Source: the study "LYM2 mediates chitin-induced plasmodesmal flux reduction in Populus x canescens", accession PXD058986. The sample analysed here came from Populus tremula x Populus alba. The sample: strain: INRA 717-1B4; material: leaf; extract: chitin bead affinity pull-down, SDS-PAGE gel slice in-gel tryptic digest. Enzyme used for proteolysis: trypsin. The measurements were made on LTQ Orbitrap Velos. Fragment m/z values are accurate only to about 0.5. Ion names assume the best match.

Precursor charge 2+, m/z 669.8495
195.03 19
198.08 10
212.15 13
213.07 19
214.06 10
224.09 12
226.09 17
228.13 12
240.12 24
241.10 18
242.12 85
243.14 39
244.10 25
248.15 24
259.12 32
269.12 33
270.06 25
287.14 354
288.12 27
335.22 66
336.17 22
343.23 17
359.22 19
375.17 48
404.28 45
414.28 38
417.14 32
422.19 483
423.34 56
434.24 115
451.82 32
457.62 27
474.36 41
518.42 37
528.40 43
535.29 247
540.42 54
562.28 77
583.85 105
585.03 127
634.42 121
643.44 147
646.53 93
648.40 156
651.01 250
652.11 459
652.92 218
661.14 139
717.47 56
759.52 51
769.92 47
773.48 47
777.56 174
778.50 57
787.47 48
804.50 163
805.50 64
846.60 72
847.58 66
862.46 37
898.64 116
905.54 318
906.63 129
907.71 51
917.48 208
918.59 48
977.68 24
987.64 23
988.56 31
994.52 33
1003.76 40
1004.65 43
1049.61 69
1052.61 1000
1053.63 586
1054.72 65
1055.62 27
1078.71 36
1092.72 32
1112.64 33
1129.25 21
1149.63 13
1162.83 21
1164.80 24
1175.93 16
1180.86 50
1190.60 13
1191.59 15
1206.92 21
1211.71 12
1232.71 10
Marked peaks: {"y2": 248.15, "a2": 259.12, "b2-18": 269.12, "b2": 287.14, "y3": 335.22, "y4-18": 404.28, "b3-17": 417.14, "y4": 422.19, "y4 isotope": 423.34, "b3": 434.24, "y5": 535.29, "b4": 562.28, "y6": 648.40, "prec-18^2": 661.14, "y7-18": 759.52, "y7": 777.56, "y7 isotope": 778.50, "b6-17": 787.47, "b6": 804.50, "b6 isotope": 805.50, "y8": 905.54, "y8 isotope": 906.63, "b7": 917.48, "b7 isotope": 918.59, "b8": 1004.65, "y9": 1052.61, "y9 isotope": 1053.63}
First choice: (+57.02)-TQFQEIISSTK
Match confidence: medium